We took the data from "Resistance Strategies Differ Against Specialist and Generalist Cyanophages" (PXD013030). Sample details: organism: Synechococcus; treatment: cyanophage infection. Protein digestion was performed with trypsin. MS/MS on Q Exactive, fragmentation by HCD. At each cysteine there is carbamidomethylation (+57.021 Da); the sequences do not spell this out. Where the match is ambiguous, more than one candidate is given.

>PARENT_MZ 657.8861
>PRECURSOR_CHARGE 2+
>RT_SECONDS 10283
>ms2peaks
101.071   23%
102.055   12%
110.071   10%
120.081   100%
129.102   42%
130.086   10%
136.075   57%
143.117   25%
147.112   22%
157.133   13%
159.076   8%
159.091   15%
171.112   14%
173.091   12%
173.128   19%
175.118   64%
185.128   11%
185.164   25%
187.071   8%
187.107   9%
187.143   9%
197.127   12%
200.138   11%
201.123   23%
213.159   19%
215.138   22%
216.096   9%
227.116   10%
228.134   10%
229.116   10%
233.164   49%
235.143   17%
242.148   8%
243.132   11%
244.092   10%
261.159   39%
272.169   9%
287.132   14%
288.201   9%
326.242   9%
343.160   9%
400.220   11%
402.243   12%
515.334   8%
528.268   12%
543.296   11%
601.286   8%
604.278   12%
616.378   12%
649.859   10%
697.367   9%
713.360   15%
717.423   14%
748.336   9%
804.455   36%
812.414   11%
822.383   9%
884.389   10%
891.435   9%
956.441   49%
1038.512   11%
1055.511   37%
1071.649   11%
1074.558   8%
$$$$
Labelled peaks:
| m/z | ion |
|---|---|
| 175.118 | y1 +R |
| 288.201 | y2 +L |
| 1071.649 | y9 |
| 601.286 | b5 |
| 227.116 | b2-NH3 |
| 102.055 | immonium E |
Proposed peptides: {"SRVEEVLTILR": "65%"}
Precursor neutral mass: 1313.758 Da